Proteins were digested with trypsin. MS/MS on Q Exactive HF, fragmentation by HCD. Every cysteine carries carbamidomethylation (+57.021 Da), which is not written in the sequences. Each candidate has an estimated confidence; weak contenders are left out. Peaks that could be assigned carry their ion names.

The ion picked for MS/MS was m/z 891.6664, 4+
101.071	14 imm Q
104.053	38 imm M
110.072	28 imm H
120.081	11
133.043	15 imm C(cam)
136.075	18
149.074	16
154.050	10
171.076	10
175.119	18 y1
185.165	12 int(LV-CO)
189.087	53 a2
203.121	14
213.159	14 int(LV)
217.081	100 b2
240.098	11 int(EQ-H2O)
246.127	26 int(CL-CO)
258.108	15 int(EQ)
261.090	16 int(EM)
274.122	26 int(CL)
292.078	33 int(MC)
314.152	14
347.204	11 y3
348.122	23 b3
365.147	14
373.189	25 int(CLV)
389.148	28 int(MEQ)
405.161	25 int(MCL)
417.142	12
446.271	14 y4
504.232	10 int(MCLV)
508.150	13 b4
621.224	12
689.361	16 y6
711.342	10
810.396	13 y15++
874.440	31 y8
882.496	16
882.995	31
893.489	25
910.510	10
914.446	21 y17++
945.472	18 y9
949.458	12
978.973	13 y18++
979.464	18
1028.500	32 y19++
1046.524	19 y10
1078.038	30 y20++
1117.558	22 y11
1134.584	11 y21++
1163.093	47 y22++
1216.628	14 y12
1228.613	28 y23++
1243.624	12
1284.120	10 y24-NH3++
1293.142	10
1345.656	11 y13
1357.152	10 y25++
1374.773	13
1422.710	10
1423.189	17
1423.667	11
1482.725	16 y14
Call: SEMCLVMEQMGLVVEAHHHEVATAGQNEVATR
Confidence: 0.99
Not ruled out: none found
Formula: C147H239N45O50S4 | Precursor error: -1.7 ppm | Share of listed intensity explained: 74% | Bond coverage: 23 of 31 | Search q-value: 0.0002